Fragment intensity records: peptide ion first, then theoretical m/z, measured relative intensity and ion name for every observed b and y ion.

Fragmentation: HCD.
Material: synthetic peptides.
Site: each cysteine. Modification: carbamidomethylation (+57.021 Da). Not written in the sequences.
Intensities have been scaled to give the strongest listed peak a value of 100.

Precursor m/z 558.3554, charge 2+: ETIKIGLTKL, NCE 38
-----
  132.102 / 18.01 y1
  231.098 / 56.98 b2
  260.197 / 100.00 y2
  344.182 / 9.00 b3
  361.245 / 36.01 y3
  386.768 / 11.00 y7++
  472.277 / 9.00 b4
  474.329 / 7.00 y4
  492.808 / 15.00 b9++
  493.834 / 4.00 y9++
  531.350 / 60.01 y5
  585.361 / 25.00 b5
  644.434 / 37.99 y6
  772.529 / 50.00 y7
  856.514 / 4.00 b8
  885.613 / 15.00 y8
  984.609 / 1.00 b9
  986.661 / 3.00 y9
-----

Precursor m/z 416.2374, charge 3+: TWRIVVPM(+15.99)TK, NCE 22
-----
  246.628 / 17.00 y4++
  248.160 / 1.00 y2
  279.163 / 6.00 b4++
  288.134 / 2.00 b2
  296.162 / 3.00 y5++
  328.698 / 27.00 b5++
  378.232 / 12.00 b6++
  395.196 / 2.00 y3
  444.235 / 3.00 b3
  480.289 / 16.00 y8++
  492.249 / 100.00 y4
  557.319 / 11.00 b4
  573.329 / 30.00 y9++
  591.317 / 17.00 y5
  656.388 / 49.00 b5
  690.385 / 3.00 y6
  755.456 / 8.00 b6
-----

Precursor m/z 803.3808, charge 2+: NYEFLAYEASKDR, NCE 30
-----
  175.119 / 12.00 y1
  278.114 / 52.98 b2
  290.146 / 3.00 y2
  407.156 / 54.00 b3
  418.241 / 3.00 y3
  470.230 / 3.00 y8++
  505.273 / 9.00 y4
  526.772 / 3.00 y9++
  554.225 / 18.01 b4
  576.310 / 20.00 y5
  600.306 / 8.00 y10++
  664.828 / 11.00 y11++
  667.309 / 7.00 b5
  705.353 / 23.00 y6
  738.346 / 6.00 b6
  746.359 / 9.00 y12++
  868.416 / 60.01 y7
  901.409 / 1.00 b7
  939.453 / 100.00 y8
  1052.537 / 52.98 y9
  1199.605 / 50.00 y10
  1328.648 / 31.01 y11
-----